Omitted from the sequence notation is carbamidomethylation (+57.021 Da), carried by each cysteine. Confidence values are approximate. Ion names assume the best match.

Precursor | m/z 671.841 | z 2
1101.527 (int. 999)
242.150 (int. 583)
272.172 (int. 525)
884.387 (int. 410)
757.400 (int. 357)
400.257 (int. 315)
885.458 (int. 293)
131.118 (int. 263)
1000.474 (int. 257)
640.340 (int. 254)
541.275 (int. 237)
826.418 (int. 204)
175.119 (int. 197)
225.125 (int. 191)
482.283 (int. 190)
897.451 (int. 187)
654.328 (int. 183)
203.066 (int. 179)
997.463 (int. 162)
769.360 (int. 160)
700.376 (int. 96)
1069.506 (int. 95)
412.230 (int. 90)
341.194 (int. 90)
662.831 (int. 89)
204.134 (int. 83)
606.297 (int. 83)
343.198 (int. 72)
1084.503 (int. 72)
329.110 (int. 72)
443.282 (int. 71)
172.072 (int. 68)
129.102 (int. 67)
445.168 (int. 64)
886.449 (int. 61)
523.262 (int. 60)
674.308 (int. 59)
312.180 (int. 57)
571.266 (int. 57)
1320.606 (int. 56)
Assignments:
y1: 175.119
y2: 272.172
y6: 700.376
y7: 757.400
y8: 885.458
y9: 1000.474
y10: 1101.527
b2: 242.150
b3: 343.198
y10-NH3: 1084.503
y11-H2O²⁺: 606.297
b2-NH3: 225.125
prec-H2O²⁺: 662.831
internal GN: 172.072
Match: IQTDQGNTNVPR (99%)
Chemical formula: C54H91N19O21
Theoretical neutral mass: 1341.6637 Da
Matched intensity: 51%
Cleavages seen: 7 of 11
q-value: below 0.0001
Order not fixed by the main ion series: I1-Q2, N7-V10
Another precursor seems to contribute: ASNGDAWVEAHGK (2+), giving y2 204.134, y3 341.194, y4 412.230, b5 445.168, y5 541.275, y6 640.340, y7 826.418, y10 1069.506

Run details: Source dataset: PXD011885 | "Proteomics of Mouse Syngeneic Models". Sample from Mus musculus. Sample conditions: strain: CT26; tumor type: colorectal cancer; extract: membrane-enriched fraction. The protease used was trypsin. Run on Q Exactive, fragmented with HCD.